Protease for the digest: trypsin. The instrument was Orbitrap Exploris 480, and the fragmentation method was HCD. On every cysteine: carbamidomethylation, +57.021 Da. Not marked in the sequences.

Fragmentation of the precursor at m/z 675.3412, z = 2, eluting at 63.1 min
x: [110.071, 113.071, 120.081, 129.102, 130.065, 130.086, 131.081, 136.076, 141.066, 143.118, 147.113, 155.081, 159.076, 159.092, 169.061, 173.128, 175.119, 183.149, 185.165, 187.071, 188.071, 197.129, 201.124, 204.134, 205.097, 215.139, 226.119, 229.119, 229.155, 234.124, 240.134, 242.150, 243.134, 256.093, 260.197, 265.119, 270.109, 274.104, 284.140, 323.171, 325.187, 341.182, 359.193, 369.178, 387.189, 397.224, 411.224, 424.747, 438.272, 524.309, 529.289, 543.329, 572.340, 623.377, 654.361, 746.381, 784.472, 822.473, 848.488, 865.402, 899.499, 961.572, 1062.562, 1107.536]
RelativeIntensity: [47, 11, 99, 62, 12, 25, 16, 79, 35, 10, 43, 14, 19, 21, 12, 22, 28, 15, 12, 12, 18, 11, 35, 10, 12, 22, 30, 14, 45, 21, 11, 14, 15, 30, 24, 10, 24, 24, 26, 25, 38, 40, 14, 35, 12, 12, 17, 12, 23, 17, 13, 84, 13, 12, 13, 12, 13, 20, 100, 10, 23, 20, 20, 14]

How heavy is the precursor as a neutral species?
The value is 1348.668 Da, the product of (m/z − 1.00728) and 2.

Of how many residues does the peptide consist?
Residues: 11.

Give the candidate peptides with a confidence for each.
GTEYDLQPWLK
Match confidence: high, 99%
Other candidates: -

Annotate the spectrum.
| m/z | ion |
|---|---|
| 129.102 | y(1)-18 |
| 130.086 | y(1)-17 |
| 131.081 | a(2) |
| 136.076 | Y immonium |
| 141.066 | b(2)-18 |
| 147.113 | y(1) |
| 159.076 | b(2) |
| 159.092 | W immonium |
| 260.197 | y(2) |
| 270.109 | b(3)-18 |
| 397.224 | PWL internal |
| 543.329 | y(4) |
| 654.361 | y(5)-17 |
| 784.472 | y(6) |
| 899.499 | y(7) |
| 1062.562 | y(8) |

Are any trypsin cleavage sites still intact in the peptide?
No missed sites.

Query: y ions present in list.
y1, y2, y4, y6, y7 and y8.